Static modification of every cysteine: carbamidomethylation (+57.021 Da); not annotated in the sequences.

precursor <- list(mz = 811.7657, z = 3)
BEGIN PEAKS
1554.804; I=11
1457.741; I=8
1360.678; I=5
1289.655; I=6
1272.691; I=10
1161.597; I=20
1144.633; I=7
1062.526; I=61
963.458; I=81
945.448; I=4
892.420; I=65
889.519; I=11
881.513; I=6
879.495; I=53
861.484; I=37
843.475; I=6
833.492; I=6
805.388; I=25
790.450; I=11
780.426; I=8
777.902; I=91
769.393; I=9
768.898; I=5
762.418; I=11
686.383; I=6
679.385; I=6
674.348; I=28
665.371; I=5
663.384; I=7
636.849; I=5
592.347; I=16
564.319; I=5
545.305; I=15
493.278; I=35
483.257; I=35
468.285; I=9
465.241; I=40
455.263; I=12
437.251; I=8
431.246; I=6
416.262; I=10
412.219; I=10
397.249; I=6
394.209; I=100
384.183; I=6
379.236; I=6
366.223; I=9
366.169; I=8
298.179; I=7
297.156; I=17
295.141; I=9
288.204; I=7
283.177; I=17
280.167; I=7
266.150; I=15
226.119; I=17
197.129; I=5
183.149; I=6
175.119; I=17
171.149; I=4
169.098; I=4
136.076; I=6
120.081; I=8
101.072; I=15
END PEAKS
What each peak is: 101.072 (Q immonium) | 169.098 (b2) | 175.119 (y1) | 197.129 (int VP) | 226.119 (int PQ) | 266.150 (int PPA) | 288.204 (y2) | 297.156 (b3) | 394.209 (int PPAQ) | 412.219 (int PQSV) | 416.262 (y3) | 455.263 (a5) | 465.241 (b5-H2O) | 483.257 (b5) | 493.278 (int PPAQV) | 545.305 (y4) | 592.347 (int PPAQVV) | 674.348 (y5) | 679.385 (b7) | 762.418 (b8-H2O) | 768.898 (y14-H2O(2+)) | 769.393 (y14-NH3(2+)) | 777.902 (y14(2+)) | 780.426 (b8) | 805.388 (y6) | 861.484 (b9-H2O) | 879.495 (b9) | 892.420 (y7) | 945.448 (y8-H2O) | 963.458 (y8) | 1062.526 (y9) | 1144.633 (b12) | 1161.597 (y10) | 1272.691 (b13) | 1289.655 (y11) | 1457.741 (y13) | 1554.804 (y14)
Best hit: APQSVPVTVPPAQVVASMEEQLR
Posterior probability: 99%
PTMs: none; Molecular formula: C106H177N29O34S; Monoisotopic mass: 2432.2733 Da; Share of listed intensity explained: 83%; Bonds covered: 18 of 22; Source protein: SHC-transforming protein 1 (SHC1, A0A1D5NYP8); Position in protein: 505-527; Order not fixed by the main ion series: A1-P2, S4-V5, P6-V7, P11-A12

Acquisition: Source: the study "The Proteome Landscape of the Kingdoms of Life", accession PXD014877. Sample conditions: organism: Gallus gallus; fraction: high-pH fraction 7. Digest: trypsin. Spectra from Q Exactive, fragmentation method HCD.